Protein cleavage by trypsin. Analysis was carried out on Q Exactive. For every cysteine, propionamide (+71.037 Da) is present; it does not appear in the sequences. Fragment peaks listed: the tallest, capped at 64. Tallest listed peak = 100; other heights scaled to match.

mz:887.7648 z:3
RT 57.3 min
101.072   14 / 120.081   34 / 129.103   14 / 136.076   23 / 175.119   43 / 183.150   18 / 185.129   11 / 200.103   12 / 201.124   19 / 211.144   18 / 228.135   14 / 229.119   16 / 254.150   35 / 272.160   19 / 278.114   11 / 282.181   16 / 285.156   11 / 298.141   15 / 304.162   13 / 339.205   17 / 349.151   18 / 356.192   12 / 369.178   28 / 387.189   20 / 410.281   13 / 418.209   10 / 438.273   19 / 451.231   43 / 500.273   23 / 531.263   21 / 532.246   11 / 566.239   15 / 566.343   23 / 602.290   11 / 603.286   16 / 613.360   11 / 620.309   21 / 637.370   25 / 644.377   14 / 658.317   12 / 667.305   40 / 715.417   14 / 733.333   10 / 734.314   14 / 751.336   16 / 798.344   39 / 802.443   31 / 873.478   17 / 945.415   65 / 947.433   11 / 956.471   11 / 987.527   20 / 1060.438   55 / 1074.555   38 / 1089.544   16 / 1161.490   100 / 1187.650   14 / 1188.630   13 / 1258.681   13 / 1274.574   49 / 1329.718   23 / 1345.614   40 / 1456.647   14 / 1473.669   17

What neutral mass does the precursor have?
Mass (neutral) 2660.273 Da, computed as (m/z − 1.00728) × 3.

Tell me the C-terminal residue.
Arginine (R).

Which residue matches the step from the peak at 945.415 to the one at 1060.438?
Measured gap 115.023 versus residue mass 115.027: a match to aspartate (D).

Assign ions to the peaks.
175.119 (y1+), 304.162 (y2+), 451.231 (y3+), 667.305 (y5+), 798.344 (y6+), 945.415 (y7+), 1060.438 (y8+), 1161.490 (y9+), 1274.574 (y10+), 1345.614 (y11+), 1473.669 (y12+), 272.160 (b3+), 620.309 (b6+), 751.336 (b7+), 1089.544 (b11+), 1456.647 (y12-NH3+), 254.150 (b3-H2O+), 531.263 (b5-H2O+), 532.246 (b5-NH3+), 602.290 (b6-H2O+), 603.286 (b6-NH3+), 733.333 (b7-H2O+), 734.314 (b7-NH3+), 183.150 (int(PL-CO)), 185.129 (int(LA)), 200.103 (int(QA)), 201.124 (int(SI)), 211.144 (int(PL)), 228.135 (int(VQ)), 278.114 (int(YN)), 282.181 (int(PLA)), 285.156 (int(GVQ)), 339.205 (int(PLAG)), 349.151 (int(YNA)), 356.192 (int(AGVQ)), 438.273 (int(PLAGV)), 101.072 (imm(Q)), 120.081 (imm(F)), 136.076 (imm(Y))

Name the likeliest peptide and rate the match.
{"ASIYNAMPLAGVQALTDFMTDFER": "99%"}

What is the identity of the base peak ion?
The peak at m/z 1161.490 comes from y9+, that is, the last 9 residues (TDFMTDFER), charge 1+.

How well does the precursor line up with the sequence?
theoretical_mz=887.7611; error=+4.2 ppm.

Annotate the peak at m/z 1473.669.
Peak m/z 1473.669 -> y12+: the last 12 residues (QALTDFMTDFER), charge 1+.